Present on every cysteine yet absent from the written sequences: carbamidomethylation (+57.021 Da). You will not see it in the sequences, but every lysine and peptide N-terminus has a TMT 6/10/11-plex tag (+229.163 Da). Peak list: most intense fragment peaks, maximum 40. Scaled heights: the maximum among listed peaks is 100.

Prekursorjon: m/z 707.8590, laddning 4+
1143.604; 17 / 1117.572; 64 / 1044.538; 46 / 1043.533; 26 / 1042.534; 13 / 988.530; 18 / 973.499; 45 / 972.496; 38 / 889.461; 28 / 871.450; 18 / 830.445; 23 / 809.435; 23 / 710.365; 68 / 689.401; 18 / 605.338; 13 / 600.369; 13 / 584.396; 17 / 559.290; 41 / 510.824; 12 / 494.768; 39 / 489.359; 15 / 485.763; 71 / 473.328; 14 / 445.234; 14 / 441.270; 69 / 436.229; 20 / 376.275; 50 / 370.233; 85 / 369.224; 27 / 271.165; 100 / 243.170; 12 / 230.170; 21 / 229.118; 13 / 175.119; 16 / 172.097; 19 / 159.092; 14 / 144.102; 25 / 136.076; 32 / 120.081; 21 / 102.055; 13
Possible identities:
1. SLDDLGVQYIEGGWPGSNPTDK plus a sodium ion in place of a proton (+21.982 Da), site not determined | 40%
Peak identities:
  376.275 y1
  689.401 y4
  1044.538 y8
  830.445 b6
  136.076 immonium Y
  159.092 immonium W
  230.170 intact tag

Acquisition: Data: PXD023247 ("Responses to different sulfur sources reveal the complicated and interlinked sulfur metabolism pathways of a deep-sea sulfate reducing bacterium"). The sample was taken from Oceanidesulfovibrio marinus. Sample details: run type: fraction series; strain: CS1; material: cells. Protein digestion was performed with trypsin. Instrument: Q Exactive Plus; fragmentation: HCD.